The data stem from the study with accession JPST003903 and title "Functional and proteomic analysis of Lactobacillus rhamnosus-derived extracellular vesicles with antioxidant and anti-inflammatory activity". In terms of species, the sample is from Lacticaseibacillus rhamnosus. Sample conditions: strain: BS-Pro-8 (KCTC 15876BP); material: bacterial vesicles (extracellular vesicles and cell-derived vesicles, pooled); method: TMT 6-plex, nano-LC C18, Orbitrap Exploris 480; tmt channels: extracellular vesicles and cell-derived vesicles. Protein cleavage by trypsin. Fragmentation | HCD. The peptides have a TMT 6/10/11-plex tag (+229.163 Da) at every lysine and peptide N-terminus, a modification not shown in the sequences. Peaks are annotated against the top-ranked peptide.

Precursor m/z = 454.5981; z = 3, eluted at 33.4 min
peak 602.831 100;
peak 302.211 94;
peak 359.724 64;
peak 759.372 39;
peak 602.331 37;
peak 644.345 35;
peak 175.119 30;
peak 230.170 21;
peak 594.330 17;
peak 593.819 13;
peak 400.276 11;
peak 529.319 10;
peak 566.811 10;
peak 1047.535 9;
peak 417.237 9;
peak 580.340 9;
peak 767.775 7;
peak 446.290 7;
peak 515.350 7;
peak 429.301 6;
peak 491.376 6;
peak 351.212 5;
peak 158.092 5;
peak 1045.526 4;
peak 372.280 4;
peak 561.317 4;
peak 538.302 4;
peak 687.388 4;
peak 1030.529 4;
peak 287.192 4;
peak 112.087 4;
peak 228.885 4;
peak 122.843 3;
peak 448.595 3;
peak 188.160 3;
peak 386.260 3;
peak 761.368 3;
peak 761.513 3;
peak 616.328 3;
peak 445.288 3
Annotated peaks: 302.21 [y3++] | 359.72 [y4++] | 759.37 [b5] | 644.35 [b4] | 175.12 [y1] | 230.17 [intact tag] | 400.28 [b2] | 529.32 [b3] | 417.24 [y5++] | 515.35 [y2-NH3] | 429.30 [int(AK)] | 351.21 [y4-NH3++] | 158.09 [y1-NH3] | 372.28 [a2] | 538.30 [y7++] | 287.19 [b1] | 112.09 [immonium R-NH3] | 448.60 [precursor-H2O+++]
Plausible peptides:
* GLEDDAKR, very high
Formula: C52[13C]8H102N14[15N]2O19
Mass error: +0.6 ppm
Matched intensity: 58%
Cleavages seen: 6 of 7
Taxon: Lacticaseibacillus rhamnosus
Order not shown by the fragments: A6-K7